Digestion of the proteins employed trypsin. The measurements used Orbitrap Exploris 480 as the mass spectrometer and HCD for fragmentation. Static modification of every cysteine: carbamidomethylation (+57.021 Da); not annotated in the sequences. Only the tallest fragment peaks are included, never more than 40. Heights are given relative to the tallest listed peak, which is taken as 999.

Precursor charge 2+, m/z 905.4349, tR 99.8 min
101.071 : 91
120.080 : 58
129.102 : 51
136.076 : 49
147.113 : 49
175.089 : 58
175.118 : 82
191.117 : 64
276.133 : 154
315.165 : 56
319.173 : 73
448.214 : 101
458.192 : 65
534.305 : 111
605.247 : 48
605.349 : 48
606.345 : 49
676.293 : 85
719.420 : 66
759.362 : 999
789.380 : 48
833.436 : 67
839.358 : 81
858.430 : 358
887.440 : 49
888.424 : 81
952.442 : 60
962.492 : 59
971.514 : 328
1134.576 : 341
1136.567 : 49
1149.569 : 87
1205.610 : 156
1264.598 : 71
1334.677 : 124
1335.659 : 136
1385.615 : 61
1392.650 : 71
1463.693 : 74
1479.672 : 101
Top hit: AFGAEEAYLVPVDESGR
How sure: 0.70
Also possible: AFGAEEAYIVPVDESGR, 0.25
These differ only by I and L, which have the same mass.
Precursor neutral mass: 1808.855 Da
Matched peaks for the leading candidate:
101.071 : 91 unassigned
120.080 : 58 immonium F
129.102 : 51 unassigned
136.076 : 49 immonium Y
147.113 : 49 unassigned
175.089 : 58 unassigned
175.118 : 82 y(1)
191.117 : 64 a(2)
276.133 : 154 b(3)
315.165 : 56 unassigned
319.173 : 73 y(3)
448.214 : 101 y(4)
458.192 : 65 unassigned
534.305 : 111 unassigned
605.247 : 48 unassigned
605.349 : 48 unassigned
606.345 : 49 unassigned
676.293 : 85 b(7)
719.420 : 66 unassigned
759.362 : 999 y(7)
789.380 : 48 unassigned
833.436 : 67 unassigned
839.358 : 81 b(8)
858.430 : 358 y(8)
887.440 : 49 unassigned
888.424 : 81 unassigned
952.442 : 60 b(9)
962.492 : 59 unassigned
971.514 : 328 y(9)
1134.576 : 341 y(10)
1136.567 : 49 unassigned
1149.569 : 87 unassigned
1205.610 : 156 y(11)
1264.598 : 71 unassigned
1334.677 : 124 unassigned
1335.659 : 136 unassigned
1385.615 : 61 unassigned
1392.650 : 71 unassigned
1463.693 : 74 y(13)
1479.672 : 101 unassigned